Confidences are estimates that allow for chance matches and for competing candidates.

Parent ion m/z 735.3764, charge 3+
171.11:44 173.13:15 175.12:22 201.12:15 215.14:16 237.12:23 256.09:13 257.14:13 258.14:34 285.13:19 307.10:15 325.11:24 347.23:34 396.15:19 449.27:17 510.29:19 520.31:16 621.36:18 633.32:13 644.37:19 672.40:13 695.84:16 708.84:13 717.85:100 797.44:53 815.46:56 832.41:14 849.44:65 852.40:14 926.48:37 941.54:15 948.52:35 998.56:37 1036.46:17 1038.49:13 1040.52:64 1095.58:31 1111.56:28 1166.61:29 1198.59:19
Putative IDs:
- AVSIMKAC(+47.98)SVAFVNNTASSKK | moderate
Observed mass: 2203.107 Da
Fragment ions: 171.11 [b2]; 258.14 [b3]; 449.27 [y4]; 520.31 [y5]; 621.36 [y6]; 832.41 [y8-NH3]; 849.44 [y8]; 852.40 [b8]; 948.52 [y9]; 1038.49 [b10]; 1095.58 [y10]; 1166.61 [y11]

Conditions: The digestion used trypsin. Acquisition was done on Q Exactive.